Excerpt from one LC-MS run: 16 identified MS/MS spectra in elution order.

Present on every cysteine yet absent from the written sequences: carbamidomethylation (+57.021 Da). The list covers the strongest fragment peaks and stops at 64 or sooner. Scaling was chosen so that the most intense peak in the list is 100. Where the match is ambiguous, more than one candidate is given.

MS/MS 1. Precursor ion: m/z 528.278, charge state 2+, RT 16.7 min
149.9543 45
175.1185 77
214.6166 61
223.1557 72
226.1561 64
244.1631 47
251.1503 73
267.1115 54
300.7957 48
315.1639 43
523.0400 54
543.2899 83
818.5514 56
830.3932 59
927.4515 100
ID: KPEGTPNQGK [0.90]
Labelled peaks: 226.1561 -> b2, 315.1639 -> y3-NH3, 543.2899 -> y5, 830.3932 -> y8, 927.4515 -> y9

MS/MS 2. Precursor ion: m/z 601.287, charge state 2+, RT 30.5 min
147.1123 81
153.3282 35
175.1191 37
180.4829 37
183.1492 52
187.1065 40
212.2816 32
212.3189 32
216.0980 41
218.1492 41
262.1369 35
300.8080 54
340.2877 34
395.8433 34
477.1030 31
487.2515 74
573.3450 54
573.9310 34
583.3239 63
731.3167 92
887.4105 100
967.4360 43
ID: VSQGVEDGPDAK [0.99]
Labelled peaks: 147.1123 -> y1, 187.1065 -> b2, 218.1492 -> y2, 487.2515 -> y5, 731.3167 -> y7, 887.4105 -> y9

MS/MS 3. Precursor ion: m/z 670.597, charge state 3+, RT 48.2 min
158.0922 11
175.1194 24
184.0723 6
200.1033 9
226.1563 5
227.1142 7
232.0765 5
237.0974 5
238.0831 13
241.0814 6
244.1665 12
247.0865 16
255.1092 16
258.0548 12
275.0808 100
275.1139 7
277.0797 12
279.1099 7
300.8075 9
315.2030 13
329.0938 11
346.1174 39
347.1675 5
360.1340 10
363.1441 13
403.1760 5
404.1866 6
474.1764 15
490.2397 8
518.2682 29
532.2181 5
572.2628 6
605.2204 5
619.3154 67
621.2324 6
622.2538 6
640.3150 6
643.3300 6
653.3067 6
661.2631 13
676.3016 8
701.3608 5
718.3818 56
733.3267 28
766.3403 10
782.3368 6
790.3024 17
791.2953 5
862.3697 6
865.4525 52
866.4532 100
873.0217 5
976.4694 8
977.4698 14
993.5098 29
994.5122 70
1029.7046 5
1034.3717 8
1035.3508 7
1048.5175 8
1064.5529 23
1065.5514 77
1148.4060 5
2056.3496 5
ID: RMDEEEEDNEGGEWER [0.90]
Labelled peaks: 158.0922 -> y1-NH3, 175.1194 -> y1, 403.1760 -> b3, 490.2397 -> y3, 532.2181 -> b4, 661.2631 -> b5, 676.3016 -> y5, 733.3267 -> y6, 790.3024 -> b6, 862.3697 -> y7, 1034.3717 -> b8, 1148.4060 -> b9
Likely interfering peptide: NCAQFVTGSQAR (2+, m/z 669.82): 275.0808 -> b2, 346.1174 -> b3, 474.1764 -> b4, 518.2682 -> y5, 619.3154 -> y6, 718.3818 -> y7, 865.4525 -> y8, 993.5098 -> y9, 1064.5529 -> y10

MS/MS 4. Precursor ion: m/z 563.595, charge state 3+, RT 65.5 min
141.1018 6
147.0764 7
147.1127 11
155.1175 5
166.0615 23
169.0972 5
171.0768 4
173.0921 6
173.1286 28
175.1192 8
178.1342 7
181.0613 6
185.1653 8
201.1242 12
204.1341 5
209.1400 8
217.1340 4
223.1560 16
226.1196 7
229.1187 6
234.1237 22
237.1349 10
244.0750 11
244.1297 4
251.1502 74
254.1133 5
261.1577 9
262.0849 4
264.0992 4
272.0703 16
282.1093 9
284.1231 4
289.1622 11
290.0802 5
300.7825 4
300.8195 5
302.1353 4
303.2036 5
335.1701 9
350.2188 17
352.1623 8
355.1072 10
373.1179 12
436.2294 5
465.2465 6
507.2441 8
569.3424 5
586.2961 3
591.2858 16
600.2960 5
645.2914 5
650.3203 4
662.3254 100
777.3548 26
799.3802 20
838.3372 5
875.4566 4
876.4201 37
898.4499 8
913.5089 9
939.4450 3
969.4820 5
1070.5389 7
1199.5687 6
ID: ECTVETAVHASGWNK [0.99]
Labelled peaks: 147.1127 -> y1, 244.1297 -> y2-NH3, 261.1577 -> y2, 262.0849 -> a2, 272.0703 -> b2-H2O, 284.1231 -> internal ETA-H2O, 290.0802 -> b2, 302.1353 -> internal ETA, 373.1179 -> b3-H2O, 591.2858 -> y5, 600.2960 -> y11++, 645.2914 -> y6-NH3, 662.3254 -> y6, 799.3802 -> y7, 898.4499 -> y8, 969.4820 -> y9, 1070.5389 -> y10, 1199.5687 -> y11
Likely interfering peptide: LHVDPENFR (2+, m/z 563.79): 175.1192 -> y1, 251.1502 -> b2, 350.2188 -> b3, 436.2294 -> y3, 465.2465 -> b4, 777.3548 -> y6, 876.4201 -> y7

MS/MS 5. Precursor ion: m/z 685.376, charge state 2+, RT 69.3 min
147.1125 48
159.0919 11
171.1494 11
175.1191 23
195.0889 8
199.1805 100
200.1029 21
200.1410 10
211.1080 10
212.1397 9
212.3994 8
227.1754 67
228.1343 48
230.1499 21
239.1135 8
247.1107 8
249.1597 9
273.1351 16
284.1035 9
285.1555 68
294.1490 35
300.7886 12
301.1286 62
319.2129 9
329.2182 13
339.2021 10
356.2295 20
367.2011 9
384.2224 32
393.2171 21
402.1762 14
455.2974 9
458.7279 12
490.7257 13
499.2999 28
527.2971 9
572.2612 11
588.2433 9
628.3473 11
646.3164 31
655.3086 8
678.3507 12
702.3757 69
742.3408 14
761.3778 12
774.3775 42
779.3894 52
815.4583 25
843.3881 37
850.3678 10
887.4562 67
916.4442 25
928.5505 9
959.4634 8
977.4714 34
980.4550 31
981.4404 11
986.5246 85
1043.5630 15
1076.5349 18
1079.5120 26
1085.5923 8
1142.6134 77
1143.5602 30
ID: VQGVVLQGGEEVR [0.99]
Labelled peaks: 175.1191 -> y1, 200.1410 -> a2, 211.1080 -> b2-NH3, 228.1343 -> b2, 285.1555 -> b3, 356.2295 -> a4, 367.2011 -> b4-NH3, 384.2224 -> b4, 572.2612 -> y5-NH3, 646.3164 -> y6, 774.3775 -> y7, 887.4562 -> y8, 986.5246 -> y9, 1085.5923 -> y10, 1142.6134 -> y11
Likely interfering peptide: IIYHTSFDVM(+15.99)K (2+, m/z 685.34): 147.1125 -> y1, 227.1754 -> b2, 294.1490 -> y2, 393.2171 -> y3, 527.2971 -> b4, 628.3473 -> b5, 655.3086 -> y5, 742.3408 -> y6, 843.3881 -> y7, 977.4714 -> b8, 980.4550 -> y8, 1076.5349 -> b9

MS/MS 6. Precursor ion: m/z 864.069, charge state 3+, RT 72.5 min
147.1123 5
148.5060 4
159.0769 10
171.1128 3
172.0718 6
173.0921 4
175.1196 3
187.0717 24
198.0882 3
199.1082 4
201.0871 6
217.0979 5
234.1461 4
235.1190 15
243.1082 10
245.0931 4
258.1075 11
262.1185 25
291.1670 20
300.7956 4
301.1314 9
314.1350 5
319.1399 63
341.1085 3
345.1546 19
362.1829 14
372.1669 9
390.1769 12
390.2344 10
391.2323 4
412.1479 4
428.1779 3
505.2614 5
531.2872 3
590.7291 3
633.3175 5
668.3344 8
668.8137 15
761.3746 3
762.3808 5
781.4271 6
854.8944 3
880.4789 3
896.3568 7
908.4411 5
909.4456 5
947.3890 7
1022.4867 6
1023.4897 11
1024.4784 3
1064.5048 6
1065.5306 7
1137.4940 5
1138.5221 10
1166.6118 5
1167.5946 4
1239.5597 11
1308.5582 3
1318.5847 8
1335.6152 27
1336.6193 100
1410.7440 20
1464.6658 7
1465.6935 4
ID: HPEM(+15.99)ADQAHM(+15.99)PFTNAVIHEVQR [0.90]
Labelled peaks: 175.1196 -> y1, 235.1190 -> b2, 531.2872 -> y4, 590.7291 -> b10++, 668.3344 -> y5, 781.4271 -> y6, 896.3568 -> b8, 1166.6118 -> y10, 1410.7440 -> y12
Likely interfering peptide: FNGAPTDNFQQDVGSK (2+, m/z 862.90): 147.1123 -> y1, 234.1461 -> y2, 262.1185 -> b2, 291.1670 -> y3, 319.1399 -> b3, 390.1769 -> b4, 390.2344 -> y4, 505.2614 -> y5, 633.3175 -> y6, 761.3746 -> y7, 908.4411 -> y8, 1022.4867 -> y9, 1335.6152 -> y12

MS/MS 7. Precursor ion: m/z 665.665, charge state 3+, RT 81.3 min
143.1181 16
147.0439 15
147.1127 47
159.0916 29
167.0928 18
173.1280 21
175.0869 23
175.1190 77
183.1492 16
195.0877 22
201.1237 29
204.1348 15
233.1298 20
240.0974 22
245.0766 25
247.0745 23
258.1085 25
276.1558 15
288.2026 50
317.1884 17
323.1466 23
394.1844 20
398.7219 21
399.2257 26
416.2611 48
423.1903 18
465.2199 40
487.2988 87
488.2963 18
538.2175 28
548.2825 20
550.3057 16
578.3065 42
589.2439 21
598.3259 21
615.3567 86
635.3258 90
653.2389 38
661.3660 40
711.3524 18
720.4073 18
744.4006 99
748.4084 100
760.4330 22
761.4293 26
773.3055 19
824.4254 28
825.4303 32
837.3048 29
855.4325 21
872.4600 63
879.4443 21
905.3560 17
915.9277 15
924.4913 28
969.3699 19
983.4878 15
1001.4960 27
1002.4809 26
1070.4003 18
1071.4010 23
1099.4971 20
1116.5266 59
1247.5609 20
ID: GHQAALGLMDEQEQAQLR [0.99]
Labelled peaks: 167.0928 -> a2, 175.1190 -> y1, 195.0877 -> b2, 240.0974 -> internal EQ-H2O, 245.0766 -> internal DE, 247.0745 -> internal MD, 258.1085 -> internal EQ, 288.2026 -> y2, 323.1466 -> b3, 394.1844 -> b4, 416.2611 -> y3, 465.2199 -> b5, 487.2988 -> y4, 550.3057 -> a6, 578.3065 -> b6, 598.3259 -> y5-NH3, 615.3567 -> y5, 635.3258 -> b7, 744.4006 -> y6, 748.4084 -> b8, 855.4325 -> y7-NH3, 872.4600 -> y7, 879.4443 -> b9, 983.4878 -> y8-H2O, 1001.4960 -> y8, 1099.4971 -> y9-NH3, 1116.5266 -> y9, 1247.5609 -> y10

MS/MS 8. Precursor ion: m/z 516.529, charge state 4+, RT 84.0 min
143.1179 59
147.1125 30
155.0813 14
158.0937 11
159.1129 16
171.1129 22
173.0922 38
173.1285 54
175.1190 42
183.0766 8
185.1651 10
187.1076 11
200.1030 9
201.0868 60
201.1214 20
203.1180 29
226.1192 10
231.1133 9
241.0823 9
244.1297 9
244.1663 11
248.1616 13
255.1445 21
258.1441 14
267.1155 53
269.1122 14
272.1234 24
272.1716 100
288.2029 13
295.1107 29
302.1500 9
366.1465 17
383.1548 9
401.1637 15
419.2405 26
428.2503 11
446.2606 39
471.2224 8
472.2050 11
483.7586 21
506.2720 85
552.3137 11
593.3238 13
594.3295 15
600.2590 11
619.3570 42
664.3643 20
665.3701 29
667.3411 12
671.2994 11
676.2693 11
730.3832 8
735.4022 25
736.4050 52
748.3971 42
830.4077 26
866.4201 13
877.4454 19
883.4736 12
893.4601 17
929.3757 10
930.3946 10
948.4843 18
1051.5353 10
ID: VSGLVDKVDVGKDQEFTVK [0.90]
Labelled peaks: 147.1125 -> y1, 159.1129 -> a2, 187.1076 -> b2, 226.1192 -> b3-H2O, 244.1297 -> b3, 866.4201 -> y7, 1051.5353 -> y9
Likely interfering peptide: AEAEAQAEELSFPR (3+, m/z 516.58): 175.1190 -> y1, 201.0868 -> b2, 272.1234 -> b3, 272.1716 -> y2, 401.1637 -> b4, 419.2405 -> y3, 472.2050 -> b5, 506.2720 -> y4, 600.2590 -> b6, 619.3570 -> y5, 671.2994 -> b7, 748.3971 -> y6, 877.4454 -> y7

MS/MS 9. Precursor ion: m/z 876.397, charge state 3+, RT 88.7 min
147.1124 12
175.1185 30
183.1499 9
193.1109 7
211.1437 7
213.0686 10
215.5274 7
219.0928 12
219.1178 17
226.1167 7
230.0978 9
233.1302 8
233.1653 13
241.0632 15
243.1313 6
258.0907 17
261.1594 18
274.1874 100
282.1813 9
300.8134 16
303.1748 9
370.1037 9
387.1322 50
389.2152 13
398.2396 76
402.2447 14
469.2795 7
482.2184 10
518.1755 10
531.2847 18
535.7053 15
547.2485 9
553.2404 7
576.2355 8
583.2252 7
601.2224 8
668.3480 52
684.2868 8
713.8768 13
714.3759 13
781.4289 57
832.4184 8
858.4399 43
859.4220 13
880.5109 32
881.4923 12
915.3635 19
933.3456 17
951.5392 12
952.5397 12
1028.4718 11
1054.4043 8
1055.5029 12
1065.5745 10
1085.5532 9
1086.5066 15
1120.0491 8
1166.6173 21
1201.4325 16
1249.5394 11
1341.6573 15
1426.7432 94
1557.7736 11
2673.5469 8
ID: CPEMTDQAHMPYTNAVIHEVQR [0.99]
Labelled peaks: 175.1185 -> y1, 193.1109 -> y3-NH3++, 230.0978 -> a2, 258.0907 -> b2, 303.1748 -> y2, 387.1322 -> b3, 398.2396 -> internal NAVI, 402.2447 -> y3, 518.1755 -> b4, 531.2847 -> y4, 535.7053 -> b9++, 547.2485 -> internal PYTNA, 601.2224 -> b10++, 668.3480 -> y5, 713.8768 -> y12++, 714.3759 -> y12++ 13C, 781.4289 -> y6, 880.5109 -> y7, 915.3635 -> b16-NH3++, 933.3456 -> b8, 951.5392 -> y8, 952.5397 -> y8 13C, 1055.5029 -> y18++, 1065.5745 -> y9, 1166.6173 -> y10, 1201.4325 -> b10, 1426.7432 -> y12, 1557.7736 -> y13

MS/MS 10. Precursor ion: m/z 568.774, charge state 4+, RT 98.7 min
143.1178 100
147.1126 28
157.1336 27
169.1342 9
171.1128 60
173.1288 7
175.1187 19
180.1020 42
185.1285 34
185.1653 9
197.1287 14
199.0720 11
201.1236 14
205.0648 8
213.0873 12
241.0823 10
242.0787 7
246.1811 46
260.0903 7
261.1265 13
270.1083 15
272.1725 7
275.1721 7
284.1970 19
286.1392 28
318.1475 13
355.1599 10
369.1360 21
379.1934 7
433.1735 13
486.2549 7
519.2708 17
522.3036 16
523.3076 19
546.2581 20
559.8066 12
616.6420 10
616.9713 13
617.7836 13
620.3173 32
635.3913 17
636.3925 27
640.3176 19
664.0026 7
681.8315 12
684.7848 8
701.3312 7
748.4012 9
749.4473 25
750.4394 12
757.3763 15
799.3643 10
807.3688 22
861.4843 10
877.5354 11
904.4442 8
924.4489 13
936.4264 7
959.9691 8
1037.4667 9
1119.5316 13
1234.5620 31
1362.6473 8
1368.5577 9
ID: IM(+15.99)GLDLPDGGHLTHGYMSDVK [0.99]
Labelled peaks: 147.1126 -> y1, 197.1287 -> b2-CH4SO, 246.1811 -> y2, 261.1265 -> b2, 318.1475 -> b3, 546.2581 -> b5, 701.3312 -> y13++, 799.3643 -> y7, 807.3688 -> y15++, 936.4264 -> y8, 1037.4667 -> y9

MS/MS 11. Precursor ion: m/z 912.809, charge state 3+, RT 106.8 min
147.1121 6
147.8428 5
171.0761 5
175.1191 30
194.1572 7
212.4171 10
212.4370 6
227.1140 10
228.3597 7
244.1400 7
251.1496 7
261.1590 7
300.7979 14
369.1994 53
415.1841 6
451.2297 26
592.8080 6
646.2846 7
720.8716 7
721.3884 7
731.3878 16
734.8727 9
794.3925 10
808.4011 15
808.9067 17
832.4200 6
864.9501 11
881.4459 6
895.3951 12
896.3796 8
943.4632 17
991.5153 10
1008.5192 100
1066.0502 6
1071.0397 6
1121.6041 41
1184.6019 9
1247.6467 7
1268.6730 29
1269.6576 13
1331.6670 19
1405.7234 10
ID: SRPGVPHPDIQFHFLPSQVIDHGR [0.90]
Labelled peaks: 175.1191 -> y1, 227.1140 -> b2-NH3, 244.1400 -> b2, 261.1590 -> internal FL, 369.1994 -> y3, 592.8080 -> b11++, 731.3878 -> b7, 734.8727 -> b13++, 808.4011 -> b14++, 808.9067 -> b14++ 13C, 832.4200 -> y14-NH3++, 864.9501 -> b15++, 943.4632 -> b9, 1008.5192 -> y9, 1121.6041 -> y10, 1184.6019 -> b11, 1268.6730 -> y11, 1331.6670 -> b12, 1405.7234 -> y12

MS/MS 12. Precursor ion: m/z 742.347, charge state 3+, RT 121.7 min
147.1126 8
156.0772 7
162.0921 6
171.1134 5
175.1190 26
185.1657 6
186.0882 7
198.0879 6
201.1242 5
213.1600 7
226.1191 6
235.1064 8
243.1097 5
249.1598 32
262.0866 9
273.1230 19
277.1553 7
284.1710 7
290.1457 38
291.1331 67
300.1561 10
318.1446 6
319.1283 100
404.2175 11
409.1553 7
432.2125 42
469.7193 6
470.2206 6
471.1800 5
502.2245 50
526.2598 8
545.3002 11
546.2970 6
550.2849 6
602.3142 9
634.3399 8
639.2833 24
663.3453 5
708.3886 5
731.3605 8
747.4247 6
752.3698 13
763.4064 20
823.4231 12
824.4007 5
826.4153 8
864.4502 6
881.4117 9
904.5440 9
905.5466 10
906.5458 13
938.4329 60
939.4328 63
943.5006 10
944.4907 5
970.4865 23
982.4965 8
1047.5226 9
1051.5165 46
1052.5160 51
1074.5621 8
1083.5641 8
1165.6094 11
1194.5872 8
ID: TCFYAEQGGQIFDEGYLVK [0.90]
Labelled peaks: 147.1126 -> y1, 262.0866 -> b2, 409.1553 -> b3, 663.3453 -> y12++, 708.3886 -> y6, 823.4231 -> y7, 970.4865 -> y8, 1083.5641 -> y9, 1194.5872 -> y10-NH3

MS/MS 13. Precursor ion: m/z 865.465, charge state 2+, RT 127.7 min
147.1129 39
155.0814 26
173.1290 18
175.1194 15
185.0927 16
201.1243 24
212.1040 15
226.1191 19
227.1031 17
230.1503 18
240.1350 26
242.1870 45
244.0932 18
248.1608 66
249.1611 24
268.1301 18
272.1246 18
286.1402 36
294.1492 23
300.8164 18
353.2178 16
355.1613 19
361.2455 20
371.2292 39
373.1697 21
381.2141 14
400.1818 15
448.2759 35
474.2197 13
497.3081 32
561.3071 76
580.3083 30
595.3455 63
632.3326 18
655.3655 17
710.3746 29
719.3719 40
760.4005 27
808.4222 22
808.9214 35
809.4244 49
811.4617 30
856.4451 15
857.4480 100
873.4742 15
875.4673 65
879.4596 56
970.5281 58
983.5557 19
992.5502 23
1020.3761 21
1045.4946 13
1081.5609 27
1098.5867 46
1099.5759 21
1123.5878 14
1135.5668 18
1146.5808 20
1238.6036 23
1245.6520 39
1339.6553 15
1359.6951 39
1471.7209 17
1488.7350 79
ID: IKENFQIFDFSLTK [0.99]
Labelled peaks: 147.1129 -> y1, 173.1290 -> internal SL-CO, 201.1243 -> internal SL, 230.1503 -> y2-H2O, 242.1870 -> b2, 244.0932 -> internal EN, 248.1608 -> y2, 353.2178 -> b3-H2O, 361.2455 -> y3, 371.2292 -> b3, 448.2759 -> y4, 595.3455 -> y5, 632.3326 -> b5, 710.3746 -> y6, 760.4005 -> b6, 808.9214 -> y13++, 809.4244 -> y13++ 13C, 857.4480 -> y7, 873.4742 -> b7, 970.5281 -> y8, 1081.5609 -> y9-NH3, 1098.5867 -> y9, 1135.5668 -> b9, 1245.6520 -> y10, 1359.6951 -> y11, 1471.7209 -> y12-NH3, 1488.7350 -> y12

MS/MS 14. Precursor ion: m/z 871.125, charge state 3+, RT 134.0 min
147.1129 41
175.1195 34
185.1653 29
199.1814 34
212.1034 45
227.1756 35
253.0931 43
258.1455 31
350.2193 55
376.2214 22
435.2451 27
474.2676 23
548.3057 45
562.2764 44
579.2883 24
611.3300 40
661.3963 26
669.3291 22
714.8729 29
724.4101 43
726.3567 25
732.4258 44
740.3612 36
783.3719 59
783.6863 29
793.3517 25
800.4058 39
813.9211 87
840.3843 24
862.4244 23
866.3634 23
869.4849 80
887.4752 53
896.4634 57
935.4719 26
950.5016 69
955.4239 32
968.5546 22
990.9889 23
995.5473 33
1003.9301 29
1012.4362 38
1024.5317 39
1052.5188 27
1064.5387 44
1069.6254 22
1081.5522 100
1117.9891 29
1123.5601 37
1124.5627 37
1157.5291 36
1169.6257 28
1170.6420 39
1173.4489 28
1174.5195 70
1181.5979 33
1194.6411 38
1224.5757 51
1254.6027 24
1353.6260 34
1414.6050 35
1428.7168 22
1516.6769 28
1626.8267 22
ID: VIHDNFGIVEGLM(+15.99)TTVHAITATQK [0.99]
Labelled peaks: 147.1129 -> y1, 185.1653 -> a2, 258.1455 -> y2-NH3, 350.2193 -> b3, 376.2214 -> y3, 435.2451 -> y8++, 548.3057 -> y5, 579.2883 -> b5, 726.3567 -> b6, 732.4258 -> y7, 783.3719 -> b7, 800.4058 -> y15-NH3++, 869.4849 -> y8, 896.4634 -> b8, 968.5546 -> y9, 1170.6420 -> y11, 1181.5979 -> b11
Likely interfering peptide: LLYECNPIAYVMEK (2+, m/z 871.93): 227.1756 -> b2, 669.3291 -> y5, 740.3612 -> y6, 793.3517 -> b6, 950.5016 -> y8, 1064.5387 -> y9, 1224.5757 -> y10, 1353.6260 -> y11, 1516.6769 -> y12

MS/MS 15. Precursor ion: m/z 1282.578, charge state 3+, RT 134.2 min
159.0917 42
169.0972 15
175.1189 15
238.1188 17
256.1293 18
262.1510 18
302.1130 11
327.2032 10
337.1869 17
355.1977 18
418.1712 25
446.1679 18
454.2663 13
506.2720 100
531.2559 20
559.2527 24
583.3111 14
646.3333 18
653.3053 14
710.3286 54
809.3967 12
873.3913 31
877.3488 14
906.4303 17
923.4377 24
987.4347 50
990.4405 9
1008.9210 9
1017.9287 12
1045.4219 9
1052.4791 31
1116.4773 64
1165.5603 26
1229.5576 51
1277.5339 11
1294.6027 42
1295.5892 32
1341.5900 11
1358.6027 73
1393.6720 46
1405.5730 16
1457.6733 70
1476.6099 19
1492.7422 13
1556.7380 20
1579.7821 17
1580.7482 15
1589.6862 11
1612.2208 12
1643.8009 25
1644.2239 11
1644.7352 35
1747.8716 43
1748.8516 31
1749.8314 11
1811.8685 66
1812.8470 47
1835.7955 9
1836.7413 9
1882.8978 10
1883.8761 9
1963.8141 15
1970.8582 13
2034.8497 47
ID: GSDWLGDQDAIHYM(+15.99)TEQAPASVVELENYGM(+15.99)PFSR [0.99]
Labelled peaks: 159.0917 -> W immonium, 169.0972 -> internal AP, 175.1189 -> y1, 238.1188 -> internal PAS-H2O, 256.1293 -> internal PAS, 262.1510 -> y2, 302.1130 -> internal DW, 355.1977 -> internal PASV, 418.1712 -> a4, 446.1679 -> b4, 454.2663 -> internal PASVV, 506.2720 -> y4, 531.2559 -> a5, 559.2527 -> b5, 583.3111 -> internal PASVVE, 646.3333 -> y6-CH4SO, 653.3053 -> y5, 710.3286 -> y6, 809.3967 -> y7-CH4SO, 873.3913 -> y7, 906.4303 -> y16++, 923.4377 -> y8-CH4SO, 987.4347 -> y8, 1008.9210 -> b18-H2O++, 1017.9287 -> b18++, 1045.4219 -> b10, 1052.4791 -> y9-CH4SO, 1116.4773 -> y9, 1165.5603 -> y10-CH4SO, 1229.5576 -> y10, 1294.6027 -> y11-CH4SO, 1358.6027 -> y11, 1393.6720 -> y12-CH4SO, 1457.6733 -> y12, 1492.7422 -> y13-CH4SO, 1556.7380 -> y13, 1579.7821 -> y14-CH4SO, 1644.2239 -> y29++, 1644.7352 -> y29++ 13C, 1747.8716 -> y16-CH4SO, 1811.8685 -> y16, 1882.8978 -> y17, 1963.8141 -> b17, 1970.8582 -> b18-CH4SO, 2034.8497 -> b18

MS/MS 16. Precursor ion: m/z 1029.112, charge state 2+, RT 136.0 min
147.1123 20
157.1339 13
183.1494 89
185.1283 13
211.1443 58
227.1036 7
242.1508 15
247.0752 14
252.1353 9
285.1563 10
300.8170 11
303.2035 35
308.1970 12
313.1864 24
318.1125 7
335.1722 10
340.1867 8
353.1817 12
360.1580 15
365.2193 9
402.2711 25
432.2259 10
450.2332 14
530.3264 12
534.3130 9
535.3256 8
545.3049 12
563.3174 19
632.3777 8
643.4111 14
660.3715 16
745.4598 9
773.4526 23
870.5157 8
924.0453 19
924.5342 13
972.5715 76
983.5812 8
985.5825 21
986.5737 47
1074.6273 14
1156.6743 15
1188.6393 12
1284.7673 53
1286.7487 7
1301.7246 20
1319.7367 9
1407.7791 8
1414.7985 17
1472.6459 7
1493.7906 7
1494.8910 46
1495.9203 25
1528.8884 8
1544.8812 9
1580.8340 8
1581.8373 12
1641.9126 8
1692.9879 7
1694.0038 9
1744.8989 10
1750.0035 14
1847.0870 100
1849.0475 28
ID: LPPGPTPLPIFGNILQVGVK [0.99]
Labelled peaks: 147.1123 -> y1, 183.1494 -> a2, 211.1443 -> b2, 242.1508 -> internal LQ, 252.1353 -> internal PPG, 285.1563 -> internal GNI, 303.2035 -> y3, 308.1970 -> b3, 353.1817 -> internal PGPT, 365.2193 -> b4, 402.2711 -> y4, 432.2259 -> internal IFGN, 450.2332 -> internal PPGPT, 530.3264 -> y5, 535.3256 -> a6, 545.3049 -> b6-H2O, 563.3174 -> b6, 632.3777 -> a7, 643.4111 -> y6, 660.3715 -> b7, 745.4598 -> a8, 773.4526 -> b8, 870.5157 -> b9, 924.0453 -> y18++, 972.5715 -> y19++, 983.5812 -> b10, 1074.6273 -> y10, 1284.7673 -> y12, 1301.7246 -> b13, 1414.7985 -> b14, 1494.8910 -> y14, 1692.9879 -> y16, 1694.0038 -> y16 13C, 1750.0035 -> y17, 1847.0870 -> y18

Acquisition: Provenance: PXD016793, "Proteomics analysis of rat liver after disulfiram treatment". The origin of the sample is Rattus norvegicus. Digestion enzyme: trypsin. Fragmentation: HCD; instrument: Q Exactive.